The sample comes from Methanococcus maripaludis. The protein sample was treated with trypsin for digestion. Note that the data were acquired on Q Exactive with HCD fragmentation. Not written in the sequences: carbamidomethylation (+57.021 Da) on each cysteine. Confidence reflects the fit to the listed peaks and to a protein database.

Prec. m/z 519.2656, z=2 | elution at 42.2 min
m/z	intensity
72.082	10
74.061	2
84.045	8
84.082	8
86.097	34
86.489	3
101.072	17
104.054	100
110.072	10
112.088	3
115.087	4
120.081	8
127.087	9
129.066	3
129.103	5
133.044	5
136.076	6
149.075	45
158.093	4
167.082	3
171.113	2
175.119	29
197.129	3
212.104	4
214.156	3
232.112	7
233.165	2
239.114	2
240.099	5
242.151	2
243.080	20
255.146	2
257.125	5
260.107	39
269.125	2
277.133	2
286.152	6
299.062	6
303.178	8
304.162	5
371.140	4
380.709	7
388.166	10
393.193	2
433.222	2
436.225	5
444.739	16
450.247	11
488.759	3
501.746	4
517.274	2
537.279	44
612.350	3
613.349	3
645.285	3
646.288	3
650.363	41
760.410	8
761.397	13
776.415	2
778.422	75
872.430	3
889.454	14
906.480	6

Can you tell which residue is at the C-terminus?
It is arginine (R).

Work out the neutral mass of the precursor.
1036.517 Da [(m/z − 1.00728) × 2].

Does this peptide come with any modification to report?
No modification to report.

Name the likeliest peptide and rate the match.
MQQLSFQR [99%]

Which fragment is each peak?
84.045 -> Q-NH3 immonium, 86.097 -> L/I immonium, 101.072 -> Q immonium, 104.054 -> M immonium, 112.088 -> R-NH3 immonium, 120.081 -> F immonium, 158.093 -> y1-NH3, 175.119 -> y1, 214.156 -> internal QL-CO, 232.112 -> a2, 242.151 -> internal QL, 243.080 -> b2-NH3, 257.125 -> internal QQ, 260.107 -> b2, 286.152 -> y2-NH3, 303.178 -> y2, 371.140 -> b3-NH3, 380.709 -> y6-H2O^2, 388.166 -> b3, 433.222 -> y3-NH3, 444.739 -> y7-H2O^2, 450.247 -> y3, 537.279 -> y4, 650.363 -> y5, 760.410 -> y6-H2O, 761.397 -> y6-NH3, 778.422 -> y6, 889.454 -> y7-NH3, 906.480 -> y7

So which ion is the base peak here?
Assignment for m/z 104.054: M immonium, i.e. the immonium ion of methionine.

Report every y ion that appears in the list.
y1, y2, y3, y4, y5, y6 and y7.